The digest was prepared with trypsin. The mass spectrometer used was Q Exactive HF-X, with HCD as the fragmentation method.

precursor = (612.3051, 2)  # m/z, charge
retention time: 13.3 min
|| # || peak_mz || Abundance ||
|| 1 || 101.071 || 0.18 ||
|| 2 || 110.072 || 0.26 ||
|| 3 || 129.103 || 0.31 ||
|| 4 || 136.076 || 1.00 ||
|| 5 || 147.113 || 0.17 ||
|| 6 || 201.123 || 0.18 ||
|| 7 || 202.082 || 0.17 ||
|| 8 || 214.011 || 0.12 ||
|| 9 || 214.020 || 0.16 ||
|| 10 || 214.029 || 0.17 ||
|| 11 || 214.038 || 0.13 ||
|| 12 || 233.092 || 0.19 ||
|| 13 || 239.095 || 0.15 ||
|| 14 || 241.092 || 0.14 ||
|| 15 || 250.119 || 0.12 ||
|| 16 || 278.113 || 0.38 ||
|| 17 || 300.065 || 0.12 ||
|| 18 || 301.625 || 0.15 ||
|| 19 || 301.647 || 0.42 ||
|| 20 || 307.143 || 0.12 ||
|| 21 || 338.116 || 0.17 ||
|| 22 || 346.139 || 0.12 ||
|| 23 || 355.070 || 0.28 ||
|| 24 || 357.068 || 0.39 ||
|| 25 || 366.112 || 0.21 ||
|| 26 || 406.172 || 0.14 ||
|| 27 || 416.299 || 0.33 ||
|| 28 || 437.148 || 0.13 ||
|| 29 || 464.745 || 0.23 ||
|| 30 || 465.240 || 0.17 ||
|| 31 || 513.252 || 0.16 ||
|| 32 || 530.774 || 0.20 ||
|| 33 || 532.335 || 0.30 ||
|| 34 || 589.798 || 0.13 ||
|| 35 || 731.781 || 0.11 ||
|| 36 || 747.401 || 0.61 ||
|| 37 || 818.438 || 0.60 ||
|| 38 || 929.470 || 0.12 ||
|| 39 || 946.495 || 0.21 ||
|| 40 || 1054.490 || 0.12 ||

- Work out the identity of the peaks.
  147.113 [y1 +K] | 416.299 [y3 +LR] | 747.401 [y6 +SED] | 818.438 [y7 +A] | 946.495 [y8 +Q] | 530.774 [y9(2+) +N] | 278.113 [b2 +YN] | 406.172 [b3 +Q] | 129.103 [y1-18] | 929.470 [y8-17] | 464.745 [y8-18(2+)] | 465.240 [y8-17(2+)] | 250.119 [a2] | 101.071 [imm(Q)] | 136.076 [imm(Y)]

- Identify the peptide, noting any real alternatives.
  YNQASEDLRK
ID confidence: 99%

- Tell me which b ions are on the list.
  b2 and b3.